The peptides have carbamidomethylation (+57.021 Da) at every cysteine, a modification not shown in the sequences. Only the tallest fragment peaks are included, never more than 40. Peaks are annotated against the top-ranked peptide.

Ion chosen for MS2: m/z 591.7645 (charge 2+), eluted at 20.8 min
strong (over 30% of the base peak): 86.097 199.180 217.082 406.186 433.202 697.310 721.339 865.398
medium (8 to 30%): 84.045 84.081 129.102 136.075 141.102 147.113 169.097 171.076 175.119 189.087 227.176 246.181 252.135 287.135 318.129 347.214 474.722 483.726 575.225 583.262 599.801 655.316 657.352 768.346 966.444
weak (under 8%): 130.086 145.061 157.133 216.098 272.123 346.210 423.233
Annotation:
141.102  int. PA-CO
169.097  int. PA
175.119  y_1
189.087  a_2
217.082  b_2
318.129  b_3
423.233  y_3
433.202  y_7 2+
474.722  y_8-H2O 2+
483.726  y_8 2+
583.262  y_4
697.310  y_5
768.346  y_6
865.398  y_7
966.444  y_8
Possible peptides: {"TDTPANCFTR": "99%"}
Monoisotopic mass: 1181.5135 Da; Precursor error: +0.8 ppm; Protein: Indole-3-acetaldehyde oxidase (PSYICH_LOCUS11867, A0A9P0GDF5); Protein's organism: Psylliodes chrysocephalus; Measured neutral mass: 1181.514 Da; Order not shown by the fragments: T1-D2, F8-T9

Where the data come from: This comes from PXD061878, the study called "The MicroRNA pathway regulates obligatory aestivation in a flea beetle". The material is from Psylliodes chrysocephalus. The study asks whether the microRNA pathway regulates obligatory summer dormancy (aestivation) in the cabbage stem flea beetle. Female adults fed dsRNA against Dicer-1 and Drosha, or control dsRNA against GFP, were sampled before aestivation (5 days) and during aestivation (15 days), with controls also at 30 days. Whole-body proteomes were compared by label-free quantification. Experimental condition: material: whole body, adult females (pool of 4). Enzyme used for proteolysis: trypsin. Precursors were fragmented using HCD; instrument: Q Exactive.